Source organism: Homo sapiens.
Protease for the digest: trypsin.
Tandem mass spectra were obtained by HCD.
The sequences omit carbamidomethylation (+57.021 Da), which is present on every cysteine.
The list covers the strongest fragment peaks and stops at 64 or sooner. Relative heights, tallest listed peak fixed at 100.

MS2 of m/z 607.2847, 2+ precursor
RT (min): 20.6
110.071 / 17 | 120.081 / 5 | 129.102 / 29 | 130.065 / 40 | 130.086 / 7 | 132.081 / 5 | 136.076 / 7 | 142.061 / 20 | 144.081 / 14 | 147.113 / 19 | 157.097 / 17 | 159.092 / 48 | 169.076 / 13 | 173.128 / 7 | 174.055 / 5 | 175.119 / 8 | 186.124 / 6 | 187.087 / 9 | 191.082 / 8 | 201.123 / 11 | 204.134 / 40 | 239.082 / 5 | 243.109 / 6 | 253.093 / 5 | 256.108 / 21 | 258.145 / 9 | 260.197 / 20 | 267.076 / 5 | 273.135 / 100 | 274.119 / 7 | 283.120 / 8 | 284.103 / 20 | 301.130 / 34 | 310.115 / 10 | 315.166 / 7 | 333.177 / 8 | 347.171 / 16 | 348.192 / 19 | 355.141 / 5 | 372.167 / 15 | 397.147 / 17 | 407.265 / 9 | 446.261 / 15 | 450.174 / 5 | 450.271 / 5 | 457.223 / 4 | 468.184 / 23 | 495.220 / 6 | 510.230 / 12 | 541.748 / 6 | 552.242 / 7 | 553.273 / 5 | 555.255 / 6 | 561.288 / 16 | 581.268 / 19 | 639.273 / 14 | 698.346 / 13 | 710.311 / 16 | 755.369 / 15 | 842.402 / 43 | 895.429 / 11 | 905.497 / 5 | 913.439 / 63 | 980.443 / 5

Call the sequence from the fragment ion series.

Precursor at m/z 607.2847 and 2+, hence neutral mass 1212.555 Da.

We read the y series from the C-terminus, starting from water plus a proton (19.018):
y1 147.113: +128.095 = K
y2 204.134: +57.021 = G
y3 333.177: +129.043 = a gap consistent with E
y4 446.261: +113.084 = L/I
y5 561.288: +115.027 = D
y6 698.346: +137.058 = H
y7 755.369: +57.023 = G
y8 842.402: +87.033 = S
y9 913.439: +71.037 = A
Subtracting the last y ion from MH+: 300.12 = a gap that may be H + Y, or N + W (this step gives no order)

Series: b; read from: N-terminus; start: a proton (1.007):
b2 301.130: +300.123 = a gap that may be H + Y, or N + W (this step gives no order)
b3 372.167: +71.037 = A

Sequence with mass gaps: [300.123]ASGHDL[129.043]GK. I and L are not distinguished.

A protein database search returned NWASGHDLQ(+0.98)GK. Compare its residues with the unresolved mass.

- NW: calculated 300.122, observed 300.123
- Q(+0.98): calculated 129.043, observed 129.043
Calculated mass 1212.552 Da; observed 1212.555 Da.

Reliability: very strong
Marked peaks: 110.071: immonium H | 129.102: y_1-H2O | 130.086: y_1-NH3 | 147.113: y_1 | 159.092: immonium W | 186.124: y_2-H2O | 204.134: y_2 | 253.093: internal HD | 273.135: a_2 | 283.120: b_2-H2O | 284.103: b_2-NH3 | 301.130: b_2 | 310.115: internal GHD | 315.166: y_3-H2O | 333.177: y_3 | 355.141: b_3-NH3 | 372.167: b_3 | 397.147: internal SGHD | 446.261: y_4 | 457.223: y_9 2+ | 495.220: internal HDLQ(+0.98) | 541.748: y_10-NH3 2+ | 561.288: y_5 | 698.346: y_6 | 755.369: y_7 | 842.402: y_8 | 895.429: y_9-H2O | 913.439: y_9